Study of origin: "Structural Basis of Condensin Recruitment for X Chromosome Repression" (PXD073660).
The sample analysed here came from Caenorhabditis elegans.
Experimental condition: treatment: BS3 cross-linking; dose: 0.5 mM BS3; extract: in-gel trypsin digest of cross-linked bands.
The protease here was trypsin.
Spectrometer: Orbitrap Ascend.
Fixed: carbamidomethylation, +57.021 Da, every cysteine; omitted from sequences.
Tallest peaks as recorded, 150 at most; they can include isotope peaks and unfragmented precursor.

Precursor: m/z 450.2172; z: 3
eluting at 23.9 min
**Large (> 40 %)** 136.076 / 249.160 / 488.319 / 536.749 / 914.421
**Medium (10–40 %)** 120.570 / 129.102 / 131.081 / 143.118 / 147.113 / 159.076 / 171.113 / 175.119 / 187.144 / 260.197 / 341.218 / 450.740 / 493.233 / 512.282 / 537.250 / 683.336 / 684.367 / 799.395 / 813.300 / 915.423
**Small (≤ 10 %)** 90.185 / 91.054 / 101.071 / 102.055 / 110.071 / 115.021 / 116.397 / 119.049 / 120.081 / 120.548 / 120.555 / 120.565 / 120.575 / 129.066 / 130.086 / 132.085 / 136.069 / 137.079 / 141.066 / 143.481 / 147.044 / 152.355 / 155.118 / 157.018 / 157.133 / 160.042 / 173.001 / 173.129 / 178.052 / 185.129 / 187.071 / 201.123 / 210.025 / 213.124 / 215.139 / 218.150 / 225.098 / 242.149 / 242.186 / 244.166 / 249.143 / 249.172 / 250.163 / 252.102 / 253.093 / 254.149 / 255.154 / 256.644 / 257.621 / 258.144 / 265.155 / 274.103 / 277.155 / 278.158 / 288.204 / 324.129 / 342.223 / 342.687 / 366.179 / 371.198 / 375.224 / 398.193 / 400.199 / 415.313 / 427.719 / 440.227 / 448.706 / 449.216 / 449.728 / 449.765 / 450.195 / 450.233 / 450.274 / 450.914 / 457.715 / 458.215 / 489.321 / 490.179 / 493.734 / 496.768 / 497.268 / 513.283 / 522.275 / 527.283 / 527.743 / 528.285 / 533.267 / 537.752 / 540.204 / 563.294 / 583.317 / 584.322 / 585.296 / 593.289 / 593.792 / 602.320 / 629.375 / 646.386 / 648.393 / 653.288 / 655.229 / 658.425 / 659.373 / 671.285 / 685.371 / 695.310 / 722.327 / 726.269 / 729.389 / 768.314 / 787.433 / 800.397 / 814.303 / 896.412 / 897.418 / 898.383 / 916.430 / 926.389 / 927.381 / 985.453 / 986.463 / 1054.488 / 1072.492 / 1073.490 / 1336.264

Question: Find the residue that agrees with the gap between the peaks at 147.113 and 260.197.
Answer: Delta = 113.084; match: leucine or isoleucine (L/I) (residue mass 113.084).

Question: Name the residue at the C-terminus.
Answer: K, that is, lysine.

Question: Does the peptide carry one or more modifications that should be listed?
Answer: No.

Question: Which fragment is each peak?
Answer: 147.113 (y1), 260.197 (y2), 375.224 (y3), 512.282 (y4), 256.644 (y4^2), 583.317 (y5), 684.367 (y6), 342.687 (y6^2), 799.395 (y7), 400.199 (y7^2), 914.421 (y8), 457.715 (y8^2), 985.453 (y9), 493.233 (y9^2), 1072.492 (y10), 536.749 (y10^2), 593.289 (y11^2), 277.155 (b2), 129.102 (y1-H2O), 130.086 (y1-NH3), 242.186 (y2-H2O), 896.412 (y8-H2O), 1054.488 (y10-H2O), 527.743 (y10-H2O^2), 249.160 (a2), 131.081 (int SA-CO), 141.066 (int SA-H2O), 159.076 (int SA), 173.129 (int IS-CO), 187.071 (int AD), 201.123 (int IS), 225.098 (int HD-CO), 253.093 (int HD), 274.103 (int SAD), 324.129 (int AHD), 366.179 (int HDL), 110.071 (H immonium), 136.076 (Y immonium), 132.085 (int SA-CO+i), 137.079 (Y immonium+i), 250.163 (a2+i), 278.158 (b2+i), 458.215 (y8^2+i), 493.734 (y9^2+i), 513.283 (y4+i), 537.250 (y10^2+i), 537.752 (y10^2+2i), 584.322 (y5+i), 593.792 (y11^2+i), 685.371 (y6+i), 800.397 (y7+i), 897.418 (y8-H2O+i), 915.423 (y8+i), 916.430 (y8+2i), 986.463 (y9+i), 1073.490 (y10+i)

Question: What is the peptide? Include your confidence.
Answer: YISADDTAHDLK (secure, 99%)

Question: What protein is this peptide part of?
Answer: Condensin complex subunit dpy-26 (dpy-26, G5EGE9), residues 244 to 255.